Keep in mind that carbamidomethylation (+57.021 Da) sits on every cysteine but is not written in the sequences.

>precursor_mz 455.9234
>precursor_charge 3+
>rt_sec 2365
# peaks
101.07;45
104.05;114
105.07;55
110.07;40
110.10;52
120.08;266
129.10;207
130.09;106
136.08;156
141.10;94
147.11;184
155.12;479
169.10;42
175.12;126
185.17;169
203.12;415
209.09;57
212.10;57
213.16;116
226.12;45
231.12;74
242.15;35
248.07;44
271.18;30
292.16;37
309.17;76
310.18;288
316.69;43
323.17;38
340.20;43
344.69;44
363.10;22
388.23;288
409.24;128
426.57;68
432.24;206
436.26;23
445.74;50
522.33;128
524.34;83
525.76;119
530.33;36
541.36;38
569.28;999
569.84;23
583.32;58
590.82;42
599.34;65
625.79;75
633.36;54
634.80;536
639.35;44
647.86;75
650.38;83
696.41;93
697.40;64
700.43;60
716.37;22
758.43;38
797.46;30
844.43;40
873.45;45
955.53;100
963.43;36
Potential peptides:
1. APNKGTFQIVYK	firm
Calculated mass: 1364.7452 Da
Precursor mass error: +2.3 ppm
Bond coverage: 9 of 11
Taxon: Homo sapiens
Precursor neutral mass: 1364.748 Da
Identified fragments: 147.11 y1 +K, 310.18 y2 +Y, 409.24 y3 +V, 522.33 y4 +I, 650.38 y5 +Q, 797.46 y6 +F, 955.53 y8 +GT, 599.34 y10^2 +NK, 647.86 y11^2 +P, 432.24 y11^3, 169.10 b2 +AP, 716.37 b7, 844.43 b8 +Q, 129.10 y1-H2O, 130.09 y1-NH3, 292.16 y2-H2O, 633.36 y5-NH3, 590.82 y10-NH3^2, 639.35 y11-NH3^2, 226.12 b5-NH3^2, 141.10 a2, 340.20 internal-PNK, 101.07 imm(Q), 120.08 imm(F), 136.08 imm(Y)

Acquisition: Sample origin: Homo sapiens. Enzyme used for proteolysis: trypsin. Fragmentation method: HCD.